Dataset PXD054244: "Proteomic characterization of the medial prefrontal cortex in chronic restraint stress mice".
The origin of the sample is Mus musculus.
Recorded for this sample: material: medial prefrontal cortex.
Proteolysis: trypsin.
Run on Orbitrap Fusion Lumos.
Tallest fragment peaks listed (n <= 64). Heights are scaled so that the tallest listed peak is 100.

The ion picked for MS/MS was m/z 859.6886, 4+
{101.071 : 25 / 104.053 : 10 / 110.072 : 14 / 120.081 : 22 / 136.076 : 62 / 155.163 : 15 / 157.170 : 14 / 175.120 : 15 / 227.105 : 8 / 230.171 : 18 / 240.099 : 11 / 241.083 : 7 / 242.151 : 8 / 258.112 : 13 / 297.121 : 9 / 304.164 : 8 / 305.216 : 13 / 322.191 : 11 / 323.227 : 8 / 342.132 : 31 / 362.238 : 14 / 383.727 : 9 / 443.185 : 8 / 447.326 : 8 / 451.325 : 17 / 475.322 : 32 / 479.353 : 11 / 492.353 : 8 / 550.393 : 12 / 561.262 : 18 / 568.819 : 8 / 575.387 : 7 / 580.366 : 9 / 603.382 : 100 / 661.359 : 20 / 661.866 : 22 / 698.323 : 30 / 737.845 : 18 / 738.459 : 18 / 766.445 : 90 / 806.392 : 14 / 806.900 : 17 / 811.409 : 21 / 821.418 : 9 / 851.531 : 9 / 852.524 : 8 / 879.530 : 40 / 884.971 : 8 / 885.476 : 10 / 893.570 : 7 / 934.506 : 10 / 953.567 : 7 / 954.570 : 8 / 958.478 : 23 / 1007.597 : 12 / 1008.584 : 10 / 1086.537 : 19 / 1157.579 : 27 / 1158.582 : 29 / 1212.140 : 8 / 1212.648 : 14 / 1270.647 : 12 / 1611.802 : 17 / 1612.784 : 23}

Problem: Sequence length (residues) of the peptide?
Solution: Number of residues: 27.

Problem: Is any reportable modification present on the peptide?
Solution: Yes. Mods: a TMTpro tag on the N-terminus.

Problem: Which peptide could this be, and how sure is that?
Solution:
1. (+304.21)-GIQYLQEQGMLGTTPEDIAQFLHQEER (99%)

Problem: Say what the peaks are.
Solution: 101.071 imm Q, 104.053 imm M, 110.072 imm H, 120.081 imm F, 136.076 imm Y, 175.120 y1, 227.105 int PE, 240.099 int QE-H2O, 242.151 int IQ, 258.112 int QE, 304.164 y2, 305.216 tag ion, 342.132 int PED, 362.238 b1, 447.326 a2, 475.322 b2, 561.262 y4, 575.387 a3, 603.382 b3, 698.323 y5, 766.445 b4, 806.392 y13²⁺, 806.900 y13²⁺ M+1, 811.409 y6, 851.531 a5, 879.530 b5, 958.478 y7, 1007.597 b6, 1086.537 y8, 1157.579 y9, 1158.582 y9 M+1

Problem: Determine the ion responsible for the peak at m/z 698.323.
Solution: Assignment for m/z 698.323: y5, i.e. the last 5 residues (HQEER), charge 1+.

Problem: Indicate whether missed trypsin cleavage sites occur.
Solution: The peptide contains none.

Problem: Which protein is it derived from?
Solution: Brefeldin A-inhibited guanine nucleotide-exchange protein 1 (Arfgef1, G3X9K3), residues 713 to 739.